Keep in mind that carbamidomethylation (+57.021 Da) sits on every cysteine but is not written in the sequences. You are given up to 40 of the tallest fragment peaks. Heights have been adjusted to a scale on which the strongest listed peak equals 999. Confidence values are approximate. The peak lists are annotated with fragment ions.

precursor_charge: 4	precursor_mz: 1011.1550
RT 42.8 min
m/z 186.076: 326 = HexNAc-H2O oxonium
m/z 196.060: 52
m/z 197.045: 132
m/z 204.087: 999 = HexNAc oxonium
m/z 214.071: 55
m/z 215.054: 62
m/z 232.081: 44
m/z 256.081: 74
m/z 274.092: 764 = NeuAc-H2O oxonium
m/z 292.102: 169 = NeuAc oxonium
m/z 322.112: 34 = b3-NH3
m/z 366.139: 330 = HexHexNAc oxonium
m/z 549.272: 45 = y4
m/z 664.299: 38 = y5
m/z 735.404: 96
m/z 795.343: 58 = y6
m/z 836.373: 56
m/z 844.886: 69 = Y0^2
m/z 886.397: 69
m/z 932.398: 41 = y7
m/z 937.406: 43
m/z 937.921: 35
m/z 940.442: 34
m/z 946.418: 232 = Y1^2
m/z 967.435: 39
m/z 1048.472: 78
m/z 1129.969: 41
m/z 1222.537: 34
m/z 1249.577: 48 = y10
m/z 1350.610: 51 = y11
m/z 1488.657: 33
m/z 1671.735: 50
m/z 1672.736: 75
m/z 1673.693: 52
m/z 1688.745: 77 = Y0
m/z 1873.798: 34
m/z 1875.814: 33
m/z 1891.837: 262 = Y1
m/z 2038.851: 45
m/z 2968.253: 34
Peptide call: SN[Glycan:HexNAc4Hex5Fuc1NeuAc2]HTGFLHMDCEIK picked at isotope +2
Reliability: high
Modified residues: an N-glycan of composition HexNAc4Hex5Fuc1NeuAc2 on N2
Molecular formula: C161H255N27O88S2
Monoisotopic mass: 4038.5750 Da
Cleavages seen: 6 of 13
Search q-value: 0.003
Protein's organism: Homo sapiens
Observed mass: 4040.591 Da (M+2 peak)
Stretches of unproven order: S1-H3, G5-L7, C11-K14

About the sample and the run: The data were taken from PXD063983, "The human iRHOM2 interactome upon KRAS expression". The sample was obtained from Homo sapiens. Experimental condition: material: cells (anti-HA immunoprecipitate); genotype: HA-iRhom2 wild type; treatment: GFP control; medium: DMEM high glucose with 10% FBS; extract: anti-HA pull-down, on-bead tryptic digest. Enzymatic digestion was performed using trypsin. Fragmentation: HCD; instrument: Q Exactive.